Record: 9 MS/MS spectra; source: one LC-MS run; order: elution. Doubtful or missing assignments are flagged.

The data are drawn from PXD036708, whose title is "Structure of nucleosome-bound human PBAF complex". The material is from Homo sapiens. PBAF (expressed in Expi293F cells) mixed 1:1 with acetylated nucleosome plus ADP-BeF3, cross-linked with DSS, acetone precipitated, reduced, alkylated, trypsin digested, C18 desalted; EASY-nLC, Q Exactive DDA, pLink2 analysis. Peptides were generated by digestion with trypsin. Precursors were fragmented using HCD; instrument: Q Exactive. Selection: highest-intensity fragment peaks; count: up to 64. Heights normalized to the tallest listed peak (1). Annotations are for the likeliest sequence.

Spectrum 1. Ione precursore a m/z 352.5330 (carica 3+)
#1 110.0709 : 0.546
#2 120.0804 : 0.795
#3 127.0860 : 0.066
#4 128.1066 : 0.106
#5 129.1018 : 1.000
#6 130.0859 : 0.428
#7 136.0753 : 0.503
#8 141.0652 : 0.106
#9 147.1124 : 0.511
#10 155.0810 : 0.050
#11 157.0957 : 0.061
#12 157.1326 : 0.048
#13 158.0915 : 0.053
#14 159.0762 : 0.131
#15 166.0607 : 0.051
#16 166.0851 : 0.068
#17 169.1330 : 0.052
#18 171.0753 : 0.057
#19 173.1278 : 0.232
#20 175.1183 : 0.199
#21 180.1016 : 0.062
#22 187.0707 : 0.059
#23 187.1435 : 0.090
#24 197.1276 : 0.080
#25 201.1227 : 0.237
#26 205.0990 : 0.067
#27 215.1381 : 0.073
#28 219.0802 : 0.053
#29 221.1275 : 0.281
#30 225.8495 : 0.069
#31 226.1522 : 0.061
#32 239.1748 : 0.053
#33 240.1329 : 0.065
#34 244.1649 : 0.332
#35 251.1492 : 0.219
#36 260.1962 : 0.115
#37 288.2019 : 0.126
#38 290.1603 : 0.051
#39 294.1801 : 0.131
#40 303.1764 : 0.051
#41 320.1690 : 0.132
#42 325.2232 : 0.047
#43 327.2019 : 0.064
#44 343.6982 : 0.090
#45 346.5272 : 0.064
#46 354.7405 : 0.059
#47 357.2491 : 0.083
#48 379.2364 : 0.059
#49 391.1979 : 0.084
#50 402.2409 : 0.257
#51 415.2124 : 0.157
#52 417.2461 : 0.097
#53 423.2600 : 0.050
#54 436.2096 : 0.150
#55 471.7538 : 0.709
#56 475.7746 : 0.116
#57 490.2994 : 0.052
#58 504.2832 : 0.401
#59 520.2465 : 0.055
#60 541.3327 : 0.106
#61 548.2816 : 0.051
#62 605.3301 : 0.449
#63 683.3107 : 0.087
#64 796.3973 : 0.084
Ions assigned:
- imm H, 110.0709
- y1-H2O, 129.1018
- y1-NH3, 130.0859
- imm Y, 136.0753
- y1, 147.1124
- y2, 260.1962
- prec-H2O+++, 346.5272
- y7++, 415.2124
- y3, 423.2600
- y8++, 471.7538
- y5, 605.3301
- b7, 796.3973
Top candidate: LLHSE(-h2o)AYLK
Est. probability: 65%
Runners-up: LLHS(-h2o)EAYLK (prob. 20%)
Positional isomers that this scan does not fully resolve.

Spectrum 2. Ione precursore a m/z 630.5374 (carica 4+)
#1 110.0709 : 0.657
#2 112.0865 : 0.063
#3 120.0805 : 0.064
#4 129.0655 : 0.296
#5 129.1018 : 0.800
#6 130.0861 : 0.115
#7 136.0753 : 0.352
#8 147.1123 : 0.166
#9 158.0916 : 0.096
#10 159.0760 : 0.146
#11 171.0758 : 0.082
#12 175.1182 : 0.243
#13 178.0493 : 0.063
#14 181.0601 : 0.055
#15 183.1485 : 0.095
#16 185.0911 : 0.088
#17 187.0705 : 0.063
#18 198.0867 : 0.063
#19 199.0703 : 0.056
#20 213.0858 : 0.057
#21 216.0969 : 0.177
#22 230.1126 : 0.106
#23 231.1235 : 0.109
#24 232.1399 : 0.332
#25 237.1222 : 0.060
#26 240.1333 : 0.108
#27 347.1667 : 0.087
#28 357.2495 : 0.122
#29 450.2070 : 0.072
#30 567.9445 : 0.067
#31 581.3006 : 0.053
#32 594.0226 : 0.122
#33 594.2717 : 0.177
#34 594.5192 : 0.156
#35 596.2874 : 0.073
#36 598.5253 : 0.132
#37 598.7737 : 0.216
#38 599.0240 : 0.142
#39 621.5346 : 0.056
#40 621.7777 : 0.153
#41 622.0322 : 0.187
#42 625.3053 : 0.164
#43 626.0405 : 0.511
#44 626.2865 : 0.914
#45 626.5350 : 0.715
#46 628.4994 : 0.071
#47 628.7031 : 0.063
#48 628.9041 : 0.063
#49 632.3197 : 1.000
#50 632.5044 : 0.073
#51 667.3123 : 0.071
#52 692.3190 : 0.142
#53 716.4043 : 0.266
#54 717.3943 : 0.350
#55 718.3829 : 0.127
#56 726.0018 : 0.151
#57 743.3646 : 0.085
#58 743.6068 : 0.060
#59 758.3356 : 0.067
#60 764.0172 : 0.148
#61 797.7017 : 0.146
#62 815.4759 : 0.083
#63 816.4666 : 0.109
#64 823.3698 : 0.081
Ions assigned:
- imm H, 110.0709
- imm R-NH3, 112.0865
- b2, 129.0655
- y1-NH3, 158.0916
- y1, 175.1182
- b3, 230.1126
- y2, 232.1399
- y3, 347.1667
- y15+++, 567.9445
- y22++++, 598.5253
- y22++++ 13C, 598.7737
- y22++++ 13C2, 599.0240
- prec-H2O++++, 626.0405
- prec-NH3++++, 626.2865
- prec-NH3++++ 13C, 626.5350
- y19+++, 692.3190
- y7, 717.3943
- y20+++, 726.0018
- y21+++, 764.0172
- y22+++, 797.7017
Top candidate: GATNTSNGDTKENEM(ox)HVGSLLN(deam)GR
Est. probability: 80%
Runners-up: GATNTSN(deam)GDTKENEM(ox)HVGSLLNGR (prob. 5%)
Positional isomers that this scan does not fully resolve.

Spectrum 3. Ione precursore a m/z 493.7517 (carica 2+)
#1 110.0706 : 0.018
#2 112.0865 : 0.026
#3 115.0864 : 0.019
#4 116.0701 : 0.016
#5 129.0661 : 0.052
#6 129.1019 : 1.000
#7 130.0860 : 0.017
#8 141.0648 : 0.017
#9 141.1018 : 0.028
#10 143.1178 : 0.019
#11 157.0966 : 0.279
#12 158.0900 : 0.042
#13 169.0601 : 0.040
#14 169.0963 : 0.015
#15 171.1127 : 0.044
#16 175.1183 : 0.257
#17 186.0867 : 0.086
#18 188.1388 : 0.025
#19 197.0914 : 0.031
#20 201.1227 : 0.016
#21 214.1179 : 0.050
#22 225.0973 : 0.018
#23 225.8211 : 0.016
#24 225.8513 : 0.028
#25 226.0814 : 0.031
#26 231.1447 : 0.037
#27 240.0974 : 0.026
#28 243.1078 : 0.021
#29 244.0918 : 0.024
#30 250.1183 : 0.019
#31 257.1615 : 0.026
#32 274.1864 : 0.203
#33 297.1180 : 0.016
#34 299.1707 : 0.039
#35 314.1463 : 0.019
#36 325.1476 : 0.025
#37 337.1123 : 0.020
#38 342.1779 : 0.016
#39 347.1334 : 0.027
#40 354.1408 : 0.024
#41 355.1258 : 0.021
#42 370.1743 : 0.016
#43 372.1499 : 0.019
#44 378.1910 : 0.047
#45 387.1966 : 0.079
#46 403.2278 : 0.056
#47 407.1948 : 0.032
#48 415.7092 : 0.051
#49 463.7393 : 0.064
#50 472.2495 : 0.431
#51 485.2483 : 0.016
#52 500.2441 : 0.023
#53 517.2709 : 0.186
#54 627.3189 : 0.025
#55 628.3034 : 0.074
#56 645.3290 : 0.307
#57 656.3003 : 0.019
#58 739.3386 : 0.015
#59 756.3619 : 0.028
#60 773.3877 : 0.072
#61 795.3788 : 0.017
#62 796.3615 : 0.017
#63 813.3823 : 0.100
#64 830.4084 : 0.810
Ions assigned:
- imm R-NH3, 112.0865
- a1, 129.1019
- b1, 157.0966
- y1-NH3, 158.0900
- y1, 175.1183
- internal-GQ, 186.0867
- b2, 214.1179
- internal-NE-H2O, 226.0814
- internal-QN, 243.1078
- internal-NE, 244.0918
- y2-NH3, 257.1615
- y2, 274.1864
- internal-GQQ, 314.1463
- b3-NH3, 325.1476
- b3, 342.1779
- internal-QNE-H2O, 354.1408
- internal-QNE, 372.1499
- y6-H2O++, 378.1910
- y6++, 387.1966
- y3, 403.2278
- y7-NH3++, 407.1948
- y7++, 415.7092
- y4-NH3, 500.2441
- y4, 517.2709
- y5-H2O, 627.3189
- y5-NH3, 628.3034
- y5, 645.3290
- y6-NH3, 756.3619
- y6, 773.3877
- y7-NH3, 813.3823
- y7, 830.4084
Top candidate: (carb)-IGQQNEVR
Est. probability: 85%
Calculated mass: 985.4941 Da

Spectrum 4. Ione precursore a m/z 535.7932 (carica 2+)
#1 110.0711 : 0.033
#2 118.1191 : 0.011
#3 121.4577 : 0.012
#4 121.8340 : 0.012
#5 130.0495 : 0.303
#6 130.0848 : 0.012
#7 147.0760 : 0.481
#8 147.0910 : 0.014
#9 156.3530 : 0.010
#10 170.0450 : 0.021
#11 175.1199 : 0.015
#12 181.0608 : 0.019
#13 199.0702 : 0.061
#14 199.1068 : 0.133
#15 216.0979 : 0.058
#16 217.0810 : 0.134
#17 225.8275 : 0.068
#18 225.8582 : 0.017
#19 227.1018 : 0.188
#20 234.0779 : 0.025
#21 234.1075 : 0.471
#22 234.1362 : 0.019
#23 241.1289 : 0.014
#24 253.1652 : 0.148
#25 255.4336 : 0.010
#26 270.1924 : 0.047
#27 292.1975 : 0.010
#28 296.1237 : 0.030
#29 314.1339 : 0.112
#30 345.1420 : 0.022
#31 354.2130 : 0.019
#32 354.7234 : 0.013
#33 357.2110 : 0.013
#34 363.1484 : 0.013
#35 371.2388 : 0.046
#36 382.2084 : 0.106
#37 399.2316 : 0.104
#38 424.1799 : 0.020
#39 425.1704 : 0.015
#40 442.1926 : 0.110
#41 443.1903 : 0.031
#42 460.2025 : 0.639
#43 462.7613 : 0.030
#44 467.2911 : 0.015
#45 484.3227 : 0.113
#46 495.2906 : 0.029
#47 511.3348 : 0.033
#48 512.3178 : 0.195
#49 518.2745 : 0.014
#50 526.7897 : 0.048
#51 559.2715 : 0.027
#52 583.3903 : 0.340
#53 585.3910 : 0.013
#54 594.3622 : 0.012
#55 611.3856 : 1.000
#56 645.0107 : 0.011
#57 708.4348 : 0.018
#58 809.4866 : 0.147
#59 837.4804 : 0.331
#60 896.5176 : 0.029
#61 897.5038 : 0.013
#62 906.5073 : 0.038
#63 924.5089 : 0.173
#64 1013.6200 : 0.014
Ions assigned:
- y1-NH3, 130.0495
- y1, 147.0760
- internal-PE-CO, 199.1068
- y2-H2O, 216.0979
- y2-NH3, 217.0810
- internal-PE, 227.1018
- y2, 234.1075
- b2-NH3, 253.1652
- b2, 270.1924
- internal-PES-H2O, 296.1237
- internal-PES, 314.1339
- y3-H2O, 345.1420
- b6++, 354.7234
- y3, 363.1484
- a3, 371.2388
- b3-NH3, 382.2084
- b3, 399.2316
- y4-H2O, 442.1926
- y4, 460.2025
- b8++, 462.7613
- a4, 484.3227
- b4-NH3, 495.2906
- b4, 512.3178
- prec-H2O++, 526.7897
- y5, 559.2715
- a5, 583.3903
- b5-NH3, 594.3622
- b5, 611.3856
- b6, 708.4348
- a7, 809.4866
- b7, 837.4804
- a8, 896.5176
- b8-H2O, 906.5073
- b8, 924.5089
Top candidate: IRELVPESQ
Est. probability: 99%
Calculated mass: 1069.5768 Da

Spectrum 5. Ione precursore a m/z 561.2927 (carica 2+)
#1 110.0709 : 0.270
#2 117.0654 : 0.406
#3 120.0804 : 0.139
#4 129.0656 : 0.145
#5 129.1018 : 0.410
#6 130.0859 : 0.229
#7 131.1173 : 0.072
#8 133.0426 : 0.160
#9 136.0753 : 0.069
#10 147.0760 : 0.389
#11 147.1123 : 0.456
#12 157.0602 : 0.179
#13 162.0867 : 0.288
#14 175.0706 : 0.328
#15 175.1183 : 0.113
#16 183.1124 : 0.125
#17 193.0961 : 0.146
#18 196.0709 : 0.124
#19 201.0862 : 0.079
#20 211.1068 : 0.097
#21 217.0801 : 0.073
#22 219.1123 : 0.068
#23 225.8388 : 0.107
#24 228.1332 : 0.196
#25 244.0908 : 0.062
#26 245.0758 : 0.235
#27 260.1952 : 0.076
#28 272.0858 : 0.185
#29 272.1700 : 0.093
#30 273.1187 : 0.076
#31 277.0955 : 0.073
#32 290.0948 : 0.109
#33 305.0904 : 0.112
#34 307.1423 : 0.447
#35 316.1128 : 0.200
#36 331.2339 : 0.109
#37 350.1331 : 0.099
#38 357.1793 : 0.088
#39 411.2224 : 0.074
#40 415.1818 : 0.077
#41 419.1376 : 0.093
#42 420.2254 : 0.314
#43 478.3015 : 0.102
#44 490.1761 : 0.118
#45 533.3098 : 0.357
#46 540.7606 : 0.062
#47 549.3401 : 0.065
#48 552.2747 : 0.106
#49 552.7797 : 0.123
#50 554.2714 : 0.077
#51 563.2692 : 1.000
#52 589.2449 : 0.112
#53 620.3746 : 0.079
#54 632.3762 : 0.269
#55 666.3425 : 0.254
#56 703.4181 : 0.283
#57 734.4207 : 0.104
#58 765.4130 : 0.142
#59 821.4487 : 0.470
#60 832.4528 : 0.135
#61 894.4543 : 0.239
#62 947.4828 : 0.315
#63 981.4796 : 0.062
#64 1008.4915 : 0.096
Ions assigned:
- y1-H2O, 129.1018
- y1-NH3, 130.0859
- imm Y, 136.0753
- y1, 147.1123
- b2-NH3, 211.1068
- b2, 228.1332
- b3, 357.1793
- prec-NH3++, 552.7797
- y5, 666.3425
- y6, 765.4130
- y7, 894.4543
- y8, 1008.4915
Top candidate: LNEVYE(cam)AVK
Est. probability: 70%

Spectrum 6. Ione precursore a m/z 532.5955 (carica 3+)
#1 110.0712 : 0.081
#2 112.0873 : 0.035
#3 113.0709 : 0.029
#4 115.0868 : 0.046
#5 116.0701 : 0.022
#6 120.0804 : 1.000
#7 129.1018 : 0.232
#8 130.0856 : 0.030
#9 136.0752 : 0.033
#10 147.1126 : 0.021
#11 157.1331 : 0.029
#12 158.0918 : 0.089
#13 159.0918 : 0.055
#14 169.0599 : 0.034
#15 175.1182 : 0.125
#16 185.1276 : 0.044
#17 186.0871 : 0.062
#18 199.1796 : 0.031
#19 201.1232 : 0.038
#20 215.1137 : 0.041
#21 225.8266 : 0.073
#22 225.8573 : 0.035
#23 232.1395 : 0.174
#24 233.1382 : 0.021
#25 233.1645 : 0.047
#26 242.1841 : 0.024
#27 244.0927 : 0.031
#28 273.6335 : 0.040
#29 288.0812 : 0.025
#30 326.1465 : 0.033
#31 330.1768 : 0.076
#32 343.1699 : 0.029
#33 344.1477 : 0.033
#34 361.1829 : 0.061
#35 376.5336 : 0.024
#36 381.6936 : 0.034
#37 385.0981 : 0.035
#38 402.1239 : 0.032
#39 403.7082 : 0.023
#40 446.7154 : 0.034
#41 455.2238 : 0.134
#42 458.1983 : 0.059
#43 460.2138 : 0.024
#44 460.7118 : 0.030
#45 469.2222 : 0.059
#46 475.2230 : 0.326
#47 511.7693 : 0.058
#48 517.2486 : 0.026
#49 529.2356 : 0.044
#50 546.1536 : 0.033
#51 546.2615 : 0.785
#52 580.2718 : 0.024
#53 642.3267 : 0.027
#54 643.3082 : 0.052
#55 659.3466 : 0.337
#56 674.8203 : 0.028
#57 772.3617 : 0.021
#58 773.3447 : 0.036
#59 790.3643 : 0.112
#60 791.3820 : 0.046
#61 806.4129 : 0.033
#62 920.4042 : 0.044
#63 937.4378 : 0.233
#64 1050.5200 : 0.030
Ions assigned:
- imm R-NH3, 112.0873
- imm F, 120.0804
- internal-IA-CO, 157.1331
- y1-NH3, 158.0918
- y1, 175.1182
- internal-IA, 185.1276
- internal-AN, 186.0871
- y2-NH3, 215.1137
- y2, 232.1395
- b2, 242.1841
- internal-NE, 244.0927
- y5++, 273.6335
- internal-N(deam)GD, 288.0812
- y6++, 330.1768
- y3-H2O, 343.1699
- y3, 361.1829
- internal-NN(deam)GD, 402.1239
- y7++, 403.7082
- y4-NH3, 458.1983
- b8-H2O++, 460.2138
- b8-NH3++, 460.7118
- b8++, 469.2222
- y4, 475.2230
- b9-NH3++, 517.2486
- y5-NH3, 529.2356
- y5, 546.2615
- y6-NH3, 642.3267
- b6, 643.3082
- y6, 659.3466
- b7-H2O, 772.3617
- b7-NH3, 773.3447
- b7, 790.3643
- y7, 806.4129
- b8-NH3, 920.4042
- b8, 937.4378
- b9, 1050.5200
Top candidate: LKNN(deam)GDFFIANEGR
Est. probability: 80%
Runners-up: LKN(deam)NGDFFIANEGR (prob. 20%)
Positional isomers that this scan does not fully resolve.

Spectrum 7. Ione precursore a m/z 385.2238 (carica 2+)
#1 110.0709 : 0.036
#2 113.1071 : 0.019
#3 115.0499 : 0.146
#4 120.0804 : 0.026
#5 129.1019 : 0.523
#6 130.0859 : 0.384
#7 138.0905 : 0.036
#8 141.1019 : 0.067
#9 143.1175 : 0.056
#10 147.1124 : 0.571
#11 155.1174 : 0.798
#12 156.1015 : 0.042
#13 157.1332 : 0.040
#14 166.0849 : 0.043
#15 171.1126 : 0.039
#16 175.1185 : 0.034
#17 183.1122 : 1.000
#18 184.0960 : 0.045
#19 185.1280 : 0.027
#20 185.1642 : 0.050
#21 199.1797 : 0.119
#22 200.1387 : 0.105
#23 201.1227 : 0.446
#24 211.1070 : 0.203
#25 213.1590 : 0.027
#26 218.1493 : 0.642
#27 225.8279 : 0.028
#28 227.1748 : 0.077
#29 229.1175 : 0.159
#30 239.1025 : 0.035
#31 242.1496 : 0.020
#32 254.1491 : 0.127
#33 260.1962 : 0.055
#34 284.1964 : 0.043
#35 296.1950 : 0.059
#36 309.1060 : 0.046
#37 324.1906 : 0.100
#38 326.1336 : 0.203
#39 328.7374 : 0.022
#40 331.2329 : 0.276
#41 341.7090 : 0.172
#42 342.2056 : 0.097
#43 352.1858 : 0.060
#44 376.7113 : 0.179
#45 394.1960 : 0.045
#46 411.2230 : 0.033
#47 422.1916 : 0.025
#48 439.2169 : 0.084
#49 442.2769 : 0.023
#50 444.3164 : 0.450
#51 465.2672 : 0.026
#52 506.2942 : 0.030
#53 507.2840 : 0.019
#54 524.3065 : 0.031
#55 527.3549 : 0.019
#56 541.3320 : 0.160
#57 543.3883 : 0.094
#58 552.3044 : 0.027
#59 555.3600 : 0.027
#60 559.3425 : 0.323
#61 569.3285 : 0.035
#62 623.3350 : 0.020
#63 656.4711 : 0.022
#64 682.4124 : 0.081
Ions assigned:
- y1-H2O, 129.1019
- y1-NH3, 130.0859
- y1, 147.1124
- internal-LA-CO, 157.1332
- internal-LA, 185.1280
- internal-LL-CO, 199.1797
- y2-H2O, 200.1387
- a2, 201.1227
- b2-H2O, 211.1070
- y2, 218.1493
- internal-LL, 227.1748
- b2, 229.1175
- internal-ID(-h2o)L, 324.1906
- b3, 326.1336
- y3, 331.2329
- prec-NH3++, 376.7113
- a4, 411.2230
- b4, 439.2169
- y4, 444.3164
- y5-NH3, 524.3065
- y5, 541.3320
- b5, 552.3044
- b6, 623.3350
Top candidate: DID(-h2o)LLAK
Est. probability: 50%
Runners-up: D(-h2o)IDLLAK (prob. 40%)
Positional isomers that this scan does not fully resolve.

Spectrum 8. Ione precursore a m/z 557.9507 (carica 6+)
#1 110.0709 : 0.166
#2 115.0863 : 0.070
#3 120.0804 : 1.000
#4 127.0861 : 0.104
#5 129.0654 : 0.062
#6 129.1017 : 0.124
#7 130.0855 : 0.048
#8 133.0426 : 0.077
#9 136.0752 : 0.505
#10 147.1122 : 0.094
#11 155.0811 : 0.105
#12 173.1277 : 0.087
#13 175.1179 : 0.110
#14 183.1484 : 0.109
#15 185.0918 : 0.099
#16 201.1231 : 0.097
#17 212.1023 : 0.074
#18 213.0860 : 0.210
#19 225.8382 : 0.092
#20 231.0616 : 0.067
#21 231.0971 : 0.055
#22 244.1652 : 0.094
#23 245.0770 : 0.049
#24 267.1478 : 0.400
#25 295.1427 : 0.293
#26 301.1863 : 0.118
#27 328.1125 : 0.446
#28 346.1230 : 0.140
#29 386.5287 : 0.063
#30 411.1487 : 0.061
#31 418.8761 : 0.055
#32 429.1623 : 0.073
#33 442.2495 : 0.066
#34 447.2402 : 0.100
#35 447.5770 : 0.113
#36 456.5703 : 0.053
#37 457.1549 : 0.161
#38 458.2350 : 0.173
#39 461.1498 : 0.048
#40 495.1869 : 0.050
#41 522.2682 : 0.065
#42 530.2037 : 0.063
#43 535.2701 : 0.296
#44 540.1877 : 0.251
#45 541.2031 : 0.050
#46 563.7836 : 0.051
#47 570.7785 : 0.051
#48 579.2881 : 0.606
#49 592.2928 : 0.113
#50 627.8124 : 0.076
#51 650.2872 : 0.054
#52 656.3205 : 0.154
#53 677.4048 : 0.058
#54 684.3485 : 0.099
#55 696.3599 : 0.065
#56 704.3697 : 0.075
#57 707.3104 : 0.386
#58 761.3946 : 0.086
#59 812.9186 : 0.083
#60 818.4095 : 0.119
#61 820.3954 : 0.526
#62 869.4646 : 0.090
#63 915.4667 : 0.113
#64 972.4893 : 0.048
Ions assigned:
- imm F, 120.0804
- internal-GP-CO, 127.0861
- internal-GA, 129.0654
- y1-H2O, 129.1017
- y1-NH3, 130.0855
- imm C(cam), 133.0426
- imm Y, 136.0752
- y1, 147.1122
- internal-GP, 155.0811
- internal-IS-CO, 173.1277
- internal-IS, 201.1231
- internal-NP, 212.1023
- y2, 244.1652
- y3, 301.1863
- b9+++, 386.5287
- b10+++, 418.8761
- b7++, 442.2495
- b11+++, 456.5703
- y10++, 458.2350
- b8++, 522.2682
- y12++, 535.2701
- y13++, 563.7836
- b9-NH3++, 570.7785
- b9++, 579.2881
- y14++, 592.2928
- b10++, 627.8124
- y16++, 656.3205
- b11++, 684.3485
- b18+++, 696.3599
- y7, 704.3697
- y8, 761.3946
- b14++, 812.9186
- y9, 818.4095
- b15++, 869.4646
- y10, 915.4667
- y11, 972.4893
Top candidate: RKELEQVC(cam)NPIISGLYQ(deam)GAGGPGPGGFGAQGPK via the M+2 peak
Est. probability: 60%
Runners-up: RKELEQVC(cam)NPIISGLYQGAGGPGPGGFGAQGPK via the M+3 peak (prob. 25%)
Deamidation and a 13C precursor both add about 1 Da.

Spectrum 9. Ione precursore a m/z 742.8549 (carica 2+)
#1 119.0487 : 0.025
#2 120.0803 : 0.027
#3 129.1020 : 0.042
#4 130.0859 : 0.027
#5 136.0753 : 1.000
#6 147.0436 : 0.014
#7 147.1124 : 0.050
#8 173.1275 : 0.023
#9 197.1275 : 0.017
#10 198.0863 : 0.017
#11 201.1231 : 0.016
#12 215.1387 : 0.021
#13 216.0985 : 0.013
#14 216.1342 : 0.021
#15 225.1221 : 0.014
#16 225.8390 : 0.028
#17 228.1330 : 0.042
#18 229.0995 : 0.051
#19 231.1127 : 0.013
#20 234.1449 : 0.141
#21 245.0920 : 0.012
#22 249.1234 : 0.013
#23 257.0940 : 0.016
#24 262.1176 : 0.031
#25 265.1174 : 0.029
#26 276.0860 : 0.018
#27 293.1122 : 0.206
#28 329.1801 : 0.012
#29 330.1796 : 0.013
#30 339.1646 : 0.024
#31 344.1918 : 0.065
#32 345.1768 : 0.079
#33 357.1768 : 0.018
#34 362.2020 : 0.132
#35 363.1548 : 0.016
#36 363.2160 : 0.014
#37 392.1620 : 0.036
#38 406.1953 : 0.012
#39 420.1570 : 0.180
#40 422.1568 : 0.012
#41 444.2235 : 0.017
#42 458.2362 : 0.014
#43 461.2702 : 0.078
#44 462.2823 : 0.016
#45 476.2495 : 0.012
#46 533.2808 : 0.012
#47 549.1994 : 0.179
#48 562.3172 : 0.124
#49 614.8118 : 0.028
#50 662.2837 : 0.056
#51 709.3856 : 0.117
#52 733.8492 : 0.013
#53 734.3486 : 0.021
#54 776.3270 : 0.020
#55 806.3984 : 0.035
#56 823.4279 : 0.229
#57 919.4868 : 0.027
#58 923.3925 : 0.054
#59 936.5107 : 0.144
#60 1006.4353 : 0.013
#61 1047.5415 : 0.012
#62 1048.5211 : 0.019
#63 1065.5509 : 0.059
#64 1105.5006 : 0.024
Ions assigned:
- imm F, 120.0803
- y1-H2O, 129.1020
- y1-NH3, 130.0859
- imm Y, 136.0753
- y1, 147.1124
- internal-TV-CO, 173.1275
- internal-QS-H2O, 198.0863
- internal-TV, 201.1231
- internal-QS, 216.0985
- y2-H2O, 216.1342
- internal-LN, 228.1330
- a2, 229.0995
- internal-FT-H2O, 231.1127
- y2, 234.1449
- internal-FT, 249.1234
- b2, 257.0940
- internal-NF, 262.1176
- internal-YE-CO, 265.1174
- internal-YE, 293.1122
- internal-TVQ, 329.1801
- internal-ELN-H2O, 339.1646
- y3-H2O, 344.1918
- y3-NH3, 345.1768
- internal-ELN, 357.1768
- y3, 362.2020
- a3, 392.1620
- internal-LYE, 406.1953
- b3, 420.1570
- y4, 461.2702
- internal-LNFT, 476.2495
- y9++, 533.2808
- b4, 549.1994
- y5, 562.3172
- y10++, 614.8118
- b5, 662.2837
- y6, 709.3856
- prec-H2O++, 733.8492
- prec-NH3++, 734.3486
- b6, 776.3270
- y7-NH3, 806.3984
- y7, 823.4279
- y8-NH3, 919.4868
- b7, 923.3925
- y8, 936.5107
- b8-H2O, 1006.4353
- y9-H2O, 1047.5415
- y9-NH3, 1048.5211
- y9, 1065.5509
- b9-H2O, 1105.5006
Top candidate: C(pyrocam)LYELNFTVQSK
Est. probability: 75%